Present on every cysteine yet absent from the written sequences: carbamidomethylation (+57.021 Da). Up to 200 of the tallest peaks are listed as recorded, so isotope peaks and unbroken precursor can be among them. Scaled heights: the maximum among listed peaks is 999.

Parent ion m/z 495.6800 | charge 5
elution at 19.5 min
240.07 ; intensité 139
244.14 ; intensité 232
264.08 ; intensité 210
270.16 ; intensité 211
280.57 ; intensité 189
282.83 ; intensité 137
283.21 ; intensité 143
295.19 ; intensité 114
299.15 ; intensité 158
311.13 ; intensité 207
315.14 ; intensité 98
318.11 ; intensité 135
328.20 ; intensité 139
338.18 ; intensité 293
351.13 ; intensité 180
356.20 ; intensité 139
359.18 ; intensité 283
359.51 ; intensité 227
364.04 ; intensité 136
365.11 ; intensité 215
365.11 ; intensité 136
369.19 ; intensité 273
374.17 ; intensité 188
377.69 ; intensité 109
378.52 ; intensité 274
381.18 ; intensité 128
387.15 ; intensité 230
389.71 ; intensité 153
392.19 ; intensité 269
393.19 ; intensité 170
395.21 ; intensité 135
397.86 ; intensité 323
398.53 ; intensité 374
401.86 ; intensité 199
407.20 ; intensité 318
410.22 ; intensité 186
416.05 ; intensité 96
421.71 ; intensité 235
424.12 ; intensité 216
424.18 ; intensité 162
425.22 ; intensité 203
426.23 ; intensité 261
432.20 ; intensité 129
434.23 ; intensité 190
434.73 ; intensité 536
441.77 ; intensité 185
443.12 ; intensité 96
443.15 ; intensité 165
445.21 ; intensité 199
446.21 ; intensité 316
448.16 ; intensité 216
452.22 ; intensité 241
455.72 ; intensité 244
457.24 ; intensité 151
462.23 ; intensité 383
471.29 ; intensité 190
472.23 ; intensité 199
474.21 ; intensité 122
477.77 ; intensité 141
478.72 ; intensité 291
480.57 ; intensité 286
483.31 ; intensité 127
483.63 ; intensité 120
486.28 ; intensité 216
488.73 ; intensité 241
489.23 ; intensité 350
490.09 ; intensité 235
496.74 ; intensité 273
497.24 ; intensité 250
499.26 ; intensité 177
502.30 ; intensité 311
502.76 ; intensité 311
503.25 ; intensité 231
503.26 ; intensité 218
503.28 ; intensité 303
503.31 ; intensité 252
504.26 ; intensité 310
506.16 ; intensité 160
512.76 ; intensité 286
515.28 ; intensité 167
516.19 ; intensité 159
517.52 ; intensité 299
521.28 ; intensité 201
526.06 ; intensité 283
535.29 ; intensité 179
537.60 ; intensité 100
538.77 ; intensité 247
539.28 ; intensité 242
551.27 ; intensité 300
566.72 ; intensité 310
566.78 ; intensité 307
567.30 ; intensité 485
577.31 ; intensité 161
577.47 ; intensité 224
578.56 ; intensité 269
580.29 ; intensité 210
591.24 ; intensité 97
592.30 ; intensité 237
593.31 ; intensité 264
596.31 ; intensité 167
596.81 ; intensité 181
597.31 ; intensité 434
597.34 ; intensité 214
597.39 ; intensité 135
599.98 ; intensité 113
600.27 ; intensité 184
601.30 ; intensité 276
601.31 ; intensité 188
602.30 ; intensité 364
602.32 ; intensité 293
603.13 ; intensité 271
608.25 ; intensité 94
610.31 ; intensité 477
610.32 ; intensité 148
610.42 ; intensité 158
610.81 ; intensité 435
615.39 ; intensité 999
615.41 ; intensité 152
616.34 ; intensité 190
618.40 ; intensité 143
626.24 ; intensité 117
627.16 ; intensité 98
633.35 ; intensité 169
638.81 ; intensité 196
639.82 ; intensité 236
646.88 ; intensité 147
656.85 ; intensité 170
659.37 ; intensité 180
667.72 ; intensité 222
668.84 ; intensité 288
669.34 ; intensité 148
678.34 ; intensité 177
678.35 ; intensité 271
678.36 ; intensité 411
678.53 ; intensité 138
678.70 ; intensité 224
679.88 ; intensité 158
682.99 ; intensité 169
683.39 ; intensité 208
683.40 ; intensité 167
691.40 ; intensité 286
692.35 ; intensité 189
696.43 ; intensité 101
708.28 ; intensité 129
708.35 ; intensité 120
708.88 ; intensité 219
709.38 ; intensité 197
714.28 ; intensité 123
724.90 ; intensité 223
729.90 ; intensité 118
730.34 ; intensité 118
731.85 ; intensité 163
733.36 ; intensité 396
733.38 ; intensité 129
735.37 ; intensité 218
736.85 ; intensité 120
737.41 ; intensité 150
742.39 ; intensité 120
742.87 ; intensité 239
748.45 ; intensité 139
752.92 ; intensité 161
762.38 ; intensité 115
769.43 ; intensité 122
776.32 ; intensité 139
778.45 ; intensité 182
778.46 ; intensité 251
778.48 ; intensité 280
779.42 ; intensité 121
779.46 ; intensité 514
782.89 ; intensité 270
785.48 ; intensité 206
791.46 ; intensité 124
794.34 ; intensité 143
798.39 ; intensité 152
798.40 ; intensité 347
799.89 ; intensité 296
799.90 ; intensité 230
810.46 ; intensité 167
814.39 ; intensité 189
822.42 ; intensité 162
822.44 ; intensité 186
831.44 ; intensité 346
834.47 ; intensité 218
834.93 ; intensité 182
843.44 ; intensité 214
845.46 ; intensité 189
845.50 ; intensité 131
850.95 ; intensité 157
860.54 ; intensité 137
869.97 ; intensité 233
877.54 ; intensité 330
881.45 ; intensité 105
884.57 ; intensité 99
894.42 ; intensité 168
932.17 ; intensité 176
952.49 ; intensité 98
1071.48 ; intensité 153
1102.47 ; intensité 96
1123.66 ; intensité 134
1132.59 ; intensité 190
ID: RALRIQEHAGSYTNVYIKQVK
Conf.: secure, 99%
Could also be: none close
Modified residues: none
Formula: C110H180N34O31
Measured neutral mass: 2473.364 Da
Stretches of unproven order: R1-H8, A9-G10, Y12-N14, Q19-K21
Peak identities:
- 374.17: y3 +QVK
- 502.30: y4 +K
- 615.39: y5 +I
- 778.48: y6 +Y
- 877.54: y7 +V
- 502.76: b8++
- 1132.59: b10 +AG
- 567.30: b10++
- 610.81: b11++ +S
- 597.31: y5-H2O
- 779.42: y6 13C

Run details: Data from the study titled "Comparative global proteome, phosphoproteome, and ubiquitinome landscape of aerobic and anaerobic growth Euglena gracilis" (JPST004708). Organism of origin: Euglena gracilis. Recorded for this sample: strain: NIES-48; material: cells; treatment: aerobic; medium: nitrogen-free modified Cramer-Myers medium pH 3.5; extract: K-epsilon-GG ubiquitin remnant peptide enrichment; method: timsTOF HT, 60 min gradient, DDA. Proteins were cut into peptides with trypsin. Expect fragment mass errors of up to 0.5 m/z.